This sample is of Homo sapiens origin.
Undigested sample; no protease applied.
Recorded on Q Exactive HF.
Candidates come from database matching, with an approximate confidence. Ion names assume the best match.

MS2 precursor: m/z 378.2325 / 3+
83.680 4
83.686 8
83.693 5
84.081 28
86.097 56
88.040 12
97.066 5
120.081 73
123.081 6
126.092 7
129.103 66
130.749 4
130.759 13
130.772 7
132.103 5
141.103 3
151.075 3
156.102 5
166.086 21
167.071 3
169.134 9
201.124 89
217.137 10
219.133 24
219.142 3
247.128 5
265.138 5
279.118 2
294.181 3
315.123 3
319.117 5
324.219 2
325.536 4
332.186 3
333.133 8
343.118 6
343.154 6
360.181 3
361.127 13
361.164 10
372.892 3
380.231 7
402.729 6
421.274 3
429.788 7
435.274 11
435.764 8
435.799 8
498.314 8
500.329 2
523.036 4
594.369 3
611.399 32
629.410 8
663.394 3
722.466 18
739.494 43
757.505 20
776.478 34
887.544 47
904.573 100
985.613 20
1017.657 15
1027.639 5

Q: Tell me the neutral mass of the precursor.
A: Result 1131.676 Da; calc: (m/z − 1.00728) × 3.

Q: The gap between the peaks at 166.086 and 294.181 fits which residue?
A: The interval measures 128.095 and matches lysine (K), residue mass 128.095.

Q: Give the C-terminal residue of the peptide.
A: The residue is phenylalanine (F).

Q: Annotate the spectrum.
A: 166.086 y1, 294.181 y2, 663.394 y5, 776.478 y6, 904.573 y7, 1017.657 y8, 380.231 y6-NH3++, 887.544 y7-NH3, 88.040 a1, 201.124 a2, 498.314 int RVNK, 84.081 immonium K-NH3, 86.097 immonium L/I, 120.081 immonium F

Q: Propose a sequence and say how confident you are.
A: DIKIRVNKF - near certain, 99%

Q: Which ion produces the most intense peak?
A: You are looking at y7 at m/z 904.573, which corresponds to the last 7 residues (KIRVNKF), charge 1+.